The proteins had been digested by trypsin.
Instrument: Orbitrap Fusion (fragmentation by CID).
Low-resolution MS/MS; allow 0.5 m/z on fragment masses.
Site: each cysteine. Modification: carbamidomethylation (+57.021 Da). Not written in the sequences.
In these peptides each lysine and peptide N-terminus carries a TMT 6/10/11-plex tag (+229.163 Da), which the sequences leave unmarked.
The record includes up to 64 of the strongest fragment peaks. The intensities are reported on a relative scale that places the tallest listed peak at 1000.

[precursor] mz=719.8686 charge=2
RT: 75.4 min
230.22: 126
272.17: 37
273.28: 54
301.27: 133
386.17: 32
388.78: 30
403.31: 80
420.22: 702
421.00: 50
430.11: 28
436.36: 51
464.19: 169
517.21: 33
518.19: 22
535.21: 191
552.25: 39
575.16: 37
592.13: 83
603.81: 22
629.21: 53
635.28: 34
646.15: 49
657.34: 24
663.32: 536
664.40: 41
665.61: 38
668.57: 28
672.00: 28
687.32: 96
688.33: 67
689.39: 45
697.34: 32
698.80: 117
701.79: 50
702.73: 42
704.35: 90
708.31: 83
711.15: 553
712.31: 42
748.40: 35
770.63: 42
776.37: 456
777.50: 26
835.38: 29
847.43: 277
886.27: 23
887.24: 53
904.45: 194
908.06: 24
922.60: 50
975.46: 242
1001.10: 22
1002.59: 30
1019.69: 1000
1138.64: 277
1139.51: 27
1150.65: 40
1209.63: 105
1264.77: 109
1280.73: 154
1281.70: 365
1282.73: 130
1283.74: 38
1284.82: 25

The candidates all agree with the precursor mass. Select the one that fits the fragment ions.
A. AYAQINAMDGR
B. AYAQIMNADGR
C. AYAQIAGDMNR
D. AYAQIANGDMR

Select C (AYAQIAGDMNR).

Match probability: 99%
Annotated peaks: 420.22 = y3 | 592.13 = y5 | 776.37 = y7 | 975.46 = y9 | 1138.64 = y10 | 301.27 = b1 | 464.19 = b2 | 847.43 = b6 | 1019.69 = b8 | 1150.65 = b9 | 1264.77 = b10 | 272.17 = y2-NH3 | 403.31 = y3-NH3 | 575.16 = y5-NH3 | 1002.59 = b8-NH3 | 273.28 = a1 | 436.36 = a2 | 635.28 = a4 | 535.21 = y4 or b3 | 663.32 = y6 or b4 | 904.45 = y8 or b7 | 711.15 = prec-H2O 2+ | 777.50 = y7 isotope | 1139.51 = y10 isotope